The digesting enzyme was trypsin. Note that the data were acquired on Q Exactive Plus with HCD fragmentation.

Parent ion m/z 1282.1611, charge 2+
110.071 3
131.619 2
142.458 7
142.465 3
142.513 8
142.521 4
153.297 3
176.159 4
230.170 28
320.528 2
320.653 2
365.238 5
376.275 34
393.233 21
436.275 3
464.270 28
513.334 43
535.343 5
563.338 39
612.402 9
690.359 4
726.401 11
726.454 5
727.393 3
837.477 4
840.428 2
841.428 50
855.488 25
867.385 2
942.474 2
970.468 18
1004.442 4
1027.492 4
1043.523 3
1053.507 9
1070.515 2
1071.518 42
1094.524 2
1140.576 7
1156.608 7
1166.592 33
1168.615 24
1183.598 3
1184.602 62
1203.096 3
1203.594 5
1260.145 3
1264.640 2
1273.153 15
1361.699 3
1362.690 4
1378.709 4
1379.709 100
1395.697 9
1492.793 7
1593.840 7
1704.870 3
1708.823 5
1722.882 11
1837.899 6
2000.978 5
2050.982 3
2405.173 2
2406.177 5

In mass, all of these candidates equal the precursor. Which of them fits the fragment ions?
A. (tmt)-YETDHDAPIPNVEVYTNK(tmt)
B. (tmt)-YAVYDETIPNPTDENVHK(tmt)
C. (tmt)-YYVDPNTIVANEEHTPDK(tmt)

Candidate B. Matched b and y ion counts: 3 for A, 23 for B and 3 for C.

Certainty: confident
Peak assignments: 110.07 = imm. H; 230.17 = tag ion; 365.24 = a(1); 376.28 = y(1); 393.23 = b(1); 436.28 = a(2); 464.27 = b(2); 513.33 = y(2); 535.34 = a(3); 563.34 = b(3); 612.40 = y(3); 690.36 = y(10)^2; 726.40 = b(4); 837.48 = y(5)-H2O; 841.43 = b(5); 855.49 = y(5); 942.47 = a(6); 970.47 = b(6); 1043.52 = a(7); 1053.51 = b(7)-H2O; 1071.52 = b(7); 1094.52 = b(17)^2; 1156.61 = a(8); 1166.59 = b(8)-H2O; 1168.62 = y(8); 1184.60 = b(8); 1264.64 = y(9)-H2O; 1273.15 = p-H2O^2; 1361.70 = y(10)-H2O; 1362.69 = y(10)-NH3; 1379.71 = y(10); 1395.70 = b(10); 1492.79 = y(11); 1593.84 = y(12); 1704.87 = y(13)-H2O; 1708.82 = b(13); 1722.88 = y(13); 2000.98 = y(15); 2050.98 = b(16)